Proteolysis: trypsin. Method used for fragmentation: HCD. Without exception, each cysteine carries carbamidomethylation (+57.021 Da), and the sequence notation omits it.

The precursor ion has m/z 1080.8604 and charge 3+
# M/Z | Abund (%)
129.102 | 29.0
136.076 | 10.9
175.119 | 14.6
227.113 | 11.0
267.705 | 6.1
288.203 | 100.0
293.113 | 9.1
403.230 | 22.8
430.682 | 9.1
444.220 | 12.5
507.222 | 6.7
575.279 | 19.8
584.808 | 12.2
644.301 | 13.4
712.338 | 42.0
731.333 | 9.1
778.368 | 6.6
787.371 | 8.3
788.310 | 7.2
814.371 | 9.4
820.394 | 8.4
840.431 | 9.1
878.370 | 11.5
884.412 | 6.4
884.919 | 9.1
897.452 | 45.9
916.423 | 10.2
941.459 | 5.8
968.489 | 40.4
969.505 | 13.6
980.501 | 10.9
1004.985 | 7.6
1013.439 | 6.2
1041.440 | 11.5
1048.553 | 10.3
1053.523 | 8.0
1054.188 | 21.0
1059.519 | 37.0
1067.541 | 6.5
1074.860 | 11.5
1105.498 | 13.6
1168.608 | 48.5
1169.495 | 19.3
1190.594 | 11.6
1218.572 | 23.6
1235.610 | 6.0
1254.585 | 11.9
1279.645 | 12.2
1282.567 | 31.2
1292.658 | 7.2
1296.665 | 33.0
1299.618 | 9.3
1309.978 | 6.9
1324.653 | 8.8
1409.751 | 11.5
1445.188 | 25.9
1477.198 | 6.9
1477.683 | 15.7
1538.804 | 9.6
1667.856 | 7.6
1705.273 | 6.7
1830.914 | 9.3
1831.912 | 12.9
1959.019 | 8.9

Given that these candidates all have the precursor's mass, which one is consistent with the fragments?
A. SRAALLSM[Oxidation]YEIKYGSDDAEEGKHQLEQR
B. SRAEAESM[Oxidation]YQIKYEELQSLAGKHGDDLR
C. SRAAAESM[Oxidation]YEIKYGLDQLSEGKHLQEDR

B
Matches among the b and y ions: 2 for A, 26 for B and 3 for C.

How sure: 0.99
Labelled peaks: {"175.12": "y1 +R", "288.20": "y2 +L", "403.23": "y3 +D", "575.28": "y5 +GD", "712.34": "y6 +H", "840.43": "y7 +K", "897.45": "y8 +G", "968.49": "y9 +A", "1168.61": "y11 +SL", "584.81": "y11^2", "1296.67": "y12 +Q", "1409.75": "y13 +L", "1538.80": "y14 +E", "1667.86": "y15 +E", "1830.91": "y16 +Y", "1959.02": "y17 +K", "444.22": "b4", "644.30": "b6 +AE", "731.33": "b7 +S", "878.37": "b8 +M[Oxidation]", "1041.44": "b9 +Y", "1169.50": "b10 +Q", "1282.57": "b11 +I", "787.37": "b13^2 +KY", "916.42": "b15^2 +EE", "1477.20": "b26^2", "1279.65": "y12-NH3", "227.11": "b2-NH3", "814.37": "b8-CH4SO", "430.68": "b8-H2O^2", "1105.50": "b10-CH4SO", "1218.57": "b11-CH4SO", "778.37": "b13-H2O^2", "1324.65": "b23-H2O^2", "1013.44": "a9", "1254.59": "a11", "1074.86": "prec-H2O^3", "293.11": "int YE", "136.08": "Imm-Y", "1831.91": "y16 13C"}